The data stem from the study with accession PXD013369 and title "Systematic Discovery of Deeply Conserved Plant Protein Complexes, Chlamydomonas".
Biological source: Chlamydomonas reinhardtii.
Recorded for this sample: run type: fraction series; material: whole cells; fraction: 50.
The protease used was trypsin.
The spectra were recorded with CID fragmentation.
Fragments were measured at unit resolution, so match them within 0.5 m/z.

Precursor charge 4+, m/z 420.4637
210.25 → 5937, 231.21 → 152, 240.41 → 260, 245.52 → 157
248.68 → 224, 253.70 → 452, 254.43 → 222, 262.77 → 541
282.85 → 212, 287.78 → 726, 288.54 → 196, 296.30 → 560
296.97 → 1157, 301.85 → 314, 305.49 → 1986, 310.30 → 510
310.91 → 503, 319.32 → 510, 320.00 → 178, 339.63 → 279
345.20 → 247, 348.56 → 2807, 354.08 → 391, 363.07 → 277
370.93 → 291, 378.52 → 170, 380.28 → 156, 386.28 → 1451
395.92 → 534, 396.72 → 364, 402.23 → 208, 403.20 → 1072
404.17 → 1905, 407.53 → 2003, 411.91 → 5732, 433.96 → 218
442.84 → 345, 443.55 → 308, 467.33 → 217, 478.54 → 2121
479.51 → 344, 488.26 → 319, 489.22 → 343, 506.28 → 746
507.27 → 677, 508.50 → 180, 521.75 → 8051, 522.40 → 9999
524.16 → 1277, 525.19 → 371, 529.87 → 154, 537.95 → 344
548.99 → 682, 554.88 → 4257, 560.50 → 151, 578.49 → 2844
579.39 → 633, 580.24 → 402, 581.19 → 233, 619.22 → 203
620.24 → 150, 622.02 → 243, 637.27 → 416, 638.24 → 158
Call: QHNGSISAEHGIGLMK (99%)
Theoretical neutral mass: 1677.8257 Da; Mass error: +0.0 ppm; Intensity explained: 28%; Bond coverage: 3 of 15; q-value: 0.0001; Protein: FAD-binding PCMH-type domain-containing protein (CHLRE_08g370550v5, A0A2K3DH85); Protein positions: 543-558
Interpreted peaks:
210.25 → 5937 n/a, 231.21 → 152 n/a, 240.41 → 260 n/a, 245.52 → 157 n/a
248.68 → 224 n/a, 253.70 → 452 n/a, 254.43 → 222 n/a, 262.77 → 541 n/a
282.85 → 212 n/a, 287.78 → 726 n/a, 288.54 → 196 n/a, 296.30 → 560 n/a
296.97 → 1157 n/a, 301.85 → 314 n/a, 305.49 → 1986 n/a, 310.30 → 510 n/a
310.91 → 503 n/a, 319.32 → 510 n/a, 320.00 → 178 n/a, 339.63 → 279 n/a
345.20 → 247 n/a, 348.56 → 2807 y10^3 or b10-H2O^3, 354.08 → 391 n/a, 363.07 → 277 n/a
370.93 → 291 n/a, 378.52 → 170 n/a, 380.28 → 156 n/a, 386.28 → 1451 y11^3
395.92 → 534 n/a, 396.72 → 364 n/a, 402.23 → 208 n/a, 403.20 → 1072 n/a
404.17 → 1905 n/a, 407.53 → 2003 n/a, 411.91 → 5732 n/a, 433.96 → 218 n/a
442.84 → 345 n/a, 443.55 → 308 n/a, 467.33 → 217 n/a, 478.54 → 2121 y9^2
479.51 → 344 n/a, 488.26 → 319 n/a, 489.22 → 343 n/a, 506.28 → 746 n/a
507.27 → 677 n/a, 508.50 → 180 n/a, 521.75 → 8051 y10^2, 522.40 → 9999 n/a
524.16 → 1277 b5, 525.19 → 371 b5+i, 529.87 → 154 n/a, 537.95 → 344 n/a
548.99 → 682 n/a, 554.88 → 4257 n/a, 560.50 → 151 n/a, 578.49 → 2844 y11^2
579.39 → 633 n/a, 580.24 → 402 n/a, 581.19 → 233 n/a, 619.22 → 203 n/a
620.24 → 150 n/a, 622.02 → 243 n/a, 637.27 → 416 b6, 638.24 → 158 b6+i